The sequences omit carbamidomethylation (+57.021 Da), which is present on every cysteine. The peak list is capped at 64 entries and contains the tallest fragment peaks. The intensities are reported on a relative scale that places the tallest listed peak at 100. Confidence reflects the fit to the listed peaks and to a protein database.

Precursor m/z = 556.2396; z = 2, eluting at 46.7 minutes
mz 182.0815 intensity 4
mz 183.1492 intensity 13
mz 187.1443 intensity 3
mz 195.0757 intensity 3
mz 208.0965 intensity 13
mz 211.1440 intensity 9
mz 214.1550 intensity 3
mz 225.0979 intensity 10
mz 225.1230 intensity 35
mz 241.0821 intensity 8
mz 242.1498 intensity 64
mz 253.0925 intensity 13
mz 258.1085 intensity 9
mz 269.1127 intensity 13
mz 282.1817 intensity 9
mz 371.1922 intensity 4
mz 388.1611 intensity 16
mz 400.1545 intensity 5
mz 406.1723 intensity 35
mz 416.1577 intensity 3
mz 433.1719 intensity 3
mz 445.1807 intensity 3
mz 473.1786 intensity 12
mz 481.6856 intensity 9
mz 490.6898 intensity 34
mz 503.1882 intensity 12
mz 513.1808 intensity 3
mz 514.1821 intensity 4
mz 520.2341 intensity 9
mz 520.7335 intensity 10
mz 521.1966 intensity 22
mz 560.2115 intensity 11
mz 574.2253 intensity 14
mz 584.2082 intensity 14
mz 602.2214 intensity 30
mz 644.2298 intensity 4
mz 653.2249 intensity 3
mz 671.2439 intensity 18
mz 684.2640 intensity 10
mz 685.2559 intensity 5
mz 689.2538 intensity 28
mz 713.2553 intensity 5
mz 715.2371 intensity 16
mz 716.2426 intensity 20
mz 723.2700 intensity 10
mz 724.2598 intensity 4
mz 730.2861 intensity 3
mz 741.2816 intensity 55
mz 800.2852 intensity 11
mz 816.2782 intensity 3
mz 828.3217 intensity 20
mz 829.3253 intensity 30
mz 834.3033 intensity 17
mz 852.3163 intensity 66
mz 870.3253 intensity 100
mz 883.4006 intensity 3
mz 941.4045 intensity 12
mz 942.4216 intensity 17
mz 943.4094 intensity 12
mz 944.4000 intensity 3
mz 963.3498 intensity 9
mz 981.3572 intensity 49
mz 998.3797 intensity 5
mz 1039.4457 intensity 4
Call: LQEGYDHSY (0.99)
Molecular formula: C49H66N12O18; Monoisotopic mass: 1110.4618 Da; Intensity explained: 58%; Backbone bonds with an ion: 8 of 8; Observed mass: 1110.465 Da; Order taken from the database: none
Labelled peaks: 182.0815 y(1), 214.1550 a(2), 225.0979 int(HS), 225.1230 b(2)-NH3, 242.1498 b(2), 253.0925 int(DH), 258.1085 int(QE), 269.1127 y(2), 371.1922 b(3), 388.1611 y(3)-H2O, 406.1723 y(3), 416.1577 int(YDH), 473.1786 int(GYDH), 490.6898 y(8)-H2O++, 503.1882 y(4)-H2O, 521.1966 y(4), 684.2640 y(5), 723.2700 y(6)-H2O, 741.2816 y(6), 852.3163 y(7)-H2O, 870.3253 y(7), 981.3572 y(8)-NH3, 998.3797 y(8)

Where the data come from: Sample species: Homo sapiens. Experimental condition: run type: fraction series; material: cell lysate tryptic digest; method: 2D SCX-RP UHPLC-MS/MS, long gradients; fraction: SCX 10 mM salt step. The method of fragmentation was HCD.